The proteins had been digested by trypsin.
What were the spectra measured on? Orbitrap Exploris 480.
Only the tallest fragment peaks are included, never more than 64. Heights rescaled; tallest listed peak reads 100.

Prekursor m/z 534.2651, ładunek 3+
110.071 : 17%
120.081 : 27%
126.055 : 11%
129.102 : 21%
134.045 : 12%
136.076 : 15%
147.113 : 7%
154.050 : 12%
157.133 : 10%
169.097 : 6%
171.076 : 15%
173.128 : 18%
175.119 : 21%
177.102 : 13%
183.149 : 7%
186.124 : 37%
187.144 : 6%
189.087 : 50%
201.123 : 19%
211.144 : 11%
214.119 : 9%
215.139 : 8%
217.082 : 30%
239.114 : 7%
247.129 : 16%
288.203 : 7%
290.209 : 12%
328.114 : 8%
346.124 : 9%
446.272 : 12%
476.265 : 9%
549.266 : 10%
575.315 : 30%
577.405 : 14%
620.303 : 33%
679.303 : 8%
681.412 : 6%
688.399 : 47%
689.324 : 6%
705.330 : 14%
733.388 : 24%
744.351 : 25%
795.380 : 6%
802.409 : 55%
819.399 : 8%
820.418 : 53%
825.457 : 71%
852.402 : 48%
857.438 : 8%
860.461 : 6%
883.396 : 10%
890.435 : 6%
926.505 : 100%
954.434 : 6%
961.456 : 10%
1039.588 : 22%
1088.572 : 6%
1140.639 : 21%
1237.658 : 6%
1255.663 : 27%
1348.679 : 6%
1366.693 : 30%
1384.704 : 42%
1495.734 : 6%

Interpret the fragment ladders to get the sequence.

The precursor, m/z 534.2651 with charge state 3+, has neutral mass 1599.773 Da.

With water plus a proton (19.018) as the starting point, the y ladder from the C-terminus reads:
y1 175.119: +156.101 = R
y(n) 446.272: +271.153 = a gap, not read here
y(n) 575.315: +129.043 = E
y(n) 688.399: +113.084 = L/I
y(n) 825.457: +137.058 = H
y(n) 926.505: +101.048 = T
y(n) 1039.588: +113.083 = L/I
y(n) 1140.639: +101.051 = T
y(n) 1255.663: +115.024 = D
y(n) 1384.704: +129.041 = E
From: last y ion; to: whole peptide (MH+); difference: 216.08 = tentatively D + T, or E + S, order unknown

Take a proton (1.007) as the start and read the b series from the N-terminus:
b2 217.082: +216.075 = tentatively D + T, or E + S, order unknown
b3 346.124: +129.042 = E

These steps get as far as {216.075}EDTLTHLE{271.153}R, leaving the gaps open. Mass does not tell L from I, so L stands for either.

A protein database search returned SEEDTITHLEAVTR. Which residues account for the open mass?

216.075: SE, 216.075 by calculation
271.153: AVT, 271.153 by calculation
Its calculated mass is 1599.774 Da, and the precursor gives 1599.773.

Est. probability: 99%
Labelled peaks:
mz,ion
110.071,imm(H)
173.128,internal VT-CO
175.119,y1
187.144,internal TI-CO
189.087,a2
201.123,internal VT
215.139,internal TI
217.082,b2
239.114,internal TH
328.114,b3-H2O
346.124,b3
446.272,y4
575.315,y5
688.399,y6
825.457,y7
926.505,y8
1039.588,y9
1140.639,y10
1237.658,y11-H2O
1255.663,y11
1366.693,y12-H2O
1384.704,y12
1495.734,y13-H2O